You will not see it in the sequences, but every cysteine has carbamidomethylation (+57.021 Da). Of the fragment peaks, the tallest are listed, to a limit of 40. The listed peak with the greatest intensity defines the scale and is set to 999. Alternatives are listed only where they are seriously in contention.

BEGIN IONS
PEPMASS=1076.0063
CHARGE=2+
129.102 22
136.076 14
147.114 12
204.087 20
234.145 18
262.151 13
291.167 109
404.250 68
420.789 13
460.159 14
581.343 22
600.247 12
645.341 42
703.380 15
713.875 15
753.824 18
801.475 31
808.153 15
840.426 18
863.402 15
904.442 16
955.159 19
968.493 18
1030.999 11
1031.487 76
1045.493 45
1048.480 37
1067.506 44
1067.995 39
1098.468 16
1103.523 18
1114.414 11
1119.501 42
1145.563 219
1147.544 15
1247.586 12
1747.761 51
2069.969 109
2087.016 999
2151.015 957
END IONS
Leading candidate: M(+15.99)REIVCVQAGQCGNQIGSK
Est. probability: 99%
Other contenders: -
Calculated mass: 2150.0031 Da
Error: -2.3 ppm
Explained intensity: 46%
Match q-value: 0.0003
Species: Trypanosoma brucei
Order not shown by the fragments: M1-V5, C6-V7, G10-Q11, G13-Q15
Assigned peaks: 2151.015 is precursor, 291.167 is y3, 404.250 is y4, 1747.761 is b15, 1067.506 is precursor-NH3++, 645.341 is b5, 1119.501 is y11, 1048.480 is y10, 129.102 is y1-H2O, 581.343 is b5-CH4SO, 1103.523 is b9, 234.145 is y2, 904.442 is b7, 863.402 is y8, 703.380 is y7, 1247.586 is y12, 147.114 is y1

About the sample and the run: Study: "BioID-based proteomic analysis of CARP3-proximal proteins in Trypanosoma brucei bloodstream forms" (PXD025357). Sample: Trypanosoma brucei. Sample details: material: cells; time: bloodstream form. The proteins were cleaved with trypsin. The instrument in this experiment was Q Exactive. Multiply charged fragments may be listed at their singly charged m/z, since the data were charge-deconvoluted.